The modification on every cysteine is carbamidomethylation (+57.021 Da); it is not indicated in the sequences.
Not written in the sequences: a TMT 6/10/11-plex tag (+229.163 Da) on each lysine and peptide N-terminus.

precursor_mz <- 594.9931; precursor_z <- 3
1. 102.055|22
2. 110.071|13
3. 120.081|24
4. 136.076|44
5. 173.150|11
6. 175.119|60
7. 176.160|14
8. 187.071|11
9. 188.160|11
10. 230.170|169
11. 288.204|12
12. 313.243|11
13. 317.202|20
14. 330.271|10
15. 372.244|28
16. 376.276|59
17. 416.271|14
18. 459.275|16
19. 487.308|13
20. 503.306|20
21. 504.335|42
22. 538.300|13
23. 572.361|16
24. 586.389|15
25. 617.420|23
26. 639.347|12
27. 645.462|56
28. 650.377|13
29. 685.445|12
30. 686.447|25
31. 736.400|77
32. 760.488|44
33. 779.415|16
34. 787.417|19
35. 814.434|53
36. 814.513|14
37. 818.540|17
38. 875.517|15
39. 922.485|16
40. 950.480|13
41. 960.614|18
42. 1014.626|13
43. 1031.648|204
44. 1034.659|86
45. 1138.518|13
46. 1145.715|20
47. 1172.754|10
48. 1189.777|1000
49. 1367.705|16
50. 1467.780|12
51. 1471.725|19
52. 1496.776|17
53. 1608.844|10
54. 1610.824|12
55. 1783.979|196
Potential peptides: {"SVSFEEDDKIR": "strong"}
Molecular formula: C72[13C]8H129N17[15N]2O26
Calculated monoisotopic mass: 1781.9565 Da
Error: +0.5 ppm
Explained intensity: 19%
Bonds covered: 10 of 10
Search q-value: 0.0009
Annotation: 102.055 [immonium E]; 120.081 [immonium F]; 175.119 [y1]; 230.170 [whole tag]; 288.204 [y2]; 317.202 [b1]; 416.271 [b2]; 503.306 [b3]; 645.462 [y3]; 650.377 [b4]; 760.488 [y4]; 779.415 [b5]; 875.517 [y5]; 1138.518 [b8]; 1367.705 [y9]; 1608.844 [b10]

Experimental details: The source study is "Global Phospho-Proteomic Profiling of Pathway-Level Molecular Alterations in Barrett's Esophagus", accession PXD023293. Source organism: Homo sapiens. Sample conditions: material: esophageal biopsy; multiplexed: Barrett's esophagus, paired adjacent normal and non-Barrett's control biopsies. Enzyme used for proteolysis: trypsin. Instrument = Q Exactive HF-X. Fragment m/z values are singly charged equivalents where a charge could be assigned, and as recorded otherwise.